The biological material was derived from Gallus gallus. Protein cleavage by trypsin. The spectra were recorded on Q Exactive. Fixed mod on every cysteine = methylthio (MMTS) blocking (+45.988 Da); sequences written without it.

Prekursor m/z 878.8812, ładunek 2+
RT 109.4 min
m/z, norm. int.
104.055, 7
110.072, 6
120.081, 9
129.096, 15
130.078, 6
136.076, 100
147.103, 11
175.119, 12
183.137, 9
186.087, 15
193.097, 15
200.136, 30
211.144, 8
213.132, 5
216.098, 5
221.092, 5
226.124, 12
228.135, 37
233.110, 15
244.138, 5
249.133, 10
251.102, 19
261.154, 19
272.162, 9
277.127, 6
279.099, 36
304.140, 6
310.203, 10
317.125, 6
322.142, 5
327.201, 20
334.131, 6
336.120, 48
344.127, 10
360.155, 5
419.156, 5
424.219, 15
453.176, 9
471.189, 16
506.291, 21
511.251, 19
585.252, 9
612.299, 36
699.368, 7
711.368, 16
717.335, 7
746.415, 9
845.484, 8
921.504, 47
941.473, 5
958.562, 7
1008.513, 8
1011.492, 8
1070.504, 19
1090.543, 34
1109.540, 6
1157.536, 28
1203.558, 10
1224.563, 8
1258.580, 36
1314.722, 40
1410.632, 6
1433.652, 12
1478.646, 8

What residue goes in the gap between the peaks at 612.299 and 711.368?
The observed gap, 99.069, agrees with the residue mass of valine (V), 99.068.

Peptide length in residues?
The peptide has 15 residues.

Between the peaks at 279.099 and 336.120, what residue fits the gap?
The residue matching the gap of 57.021 is glycine (G), residue mass 57.021.

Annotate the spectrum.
{"y2+": 261.15, "y3+": 424.22, "y4+": 511.25, "y5+": 612.30, "y6+": 711.37, "y8+": 921.50, "y9+": 1070.50, "y10+": 1157.54, "y11+": 1258.58, "b2+": 279.10, "b3+": 336.12, "a2+": 251.10, "internal GY-CO": 193.10, "internal PL": 211.14, "internal GY": 221.09, "internal GYT": 322.14, "Imm-Y": 136.08}

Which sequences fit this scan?
YDGYTSCPLVTSYNK (99%)